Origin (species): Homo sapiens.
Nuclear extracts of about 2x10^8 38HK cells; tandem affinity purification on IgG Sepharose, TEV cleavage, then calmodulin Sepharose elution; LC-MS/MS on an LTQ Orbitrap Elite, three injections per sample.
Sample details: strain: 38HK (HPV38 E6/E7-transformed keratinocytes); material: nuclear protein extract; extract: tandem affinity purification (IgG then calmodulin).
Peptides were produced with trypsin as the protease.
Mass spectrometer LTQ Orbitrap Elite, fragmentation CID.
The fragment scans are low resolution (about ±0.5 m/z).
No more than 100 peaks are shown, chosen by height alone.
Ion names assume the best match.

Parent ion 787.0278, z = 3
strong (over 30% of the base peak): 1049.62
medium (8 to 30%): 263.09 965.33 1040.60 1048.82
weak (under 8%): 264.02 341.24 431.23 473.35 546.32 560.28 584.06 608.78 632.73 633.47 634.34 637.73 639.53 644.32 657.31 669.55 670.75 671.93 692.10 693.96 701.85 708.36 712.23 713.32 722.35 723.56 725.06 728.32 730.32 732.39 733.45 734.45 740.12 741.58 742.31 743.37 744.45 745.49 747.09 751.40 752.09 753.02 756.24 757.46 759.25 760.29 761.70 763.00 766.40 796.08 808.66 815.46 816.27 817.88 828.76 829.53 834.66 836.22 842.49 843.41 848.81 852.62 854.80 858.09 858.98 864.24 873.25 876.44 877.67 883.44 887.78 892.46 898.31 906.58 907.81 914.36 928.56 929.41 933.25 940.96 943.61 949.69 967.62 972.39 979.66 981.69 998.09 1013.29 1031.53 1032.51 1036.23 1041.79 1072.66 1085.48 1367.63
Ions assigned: 263.09 [y2] | 431.23 [y4] | 843.41 [y8] | 815.46 [y17 2+] | 730.32 [b7] | 864.24 [b18 2+] | 965.33 [b20 2+] | 1048.82 [b22 2+]
Peptide call: ENGSDNLPSSAGSGDKPLSDPAPF (confidence 0.90)
Mods: none | Formula: C99H151N27O40 | Matched intensity: 22% | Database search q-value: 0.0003 | Species: Homo sapiens | Neutral mass: 2358.062 Da | Stretches of unproven order: E1-L7, P8-K16, P17-L18, S19-D20, P21-A22, P23-F24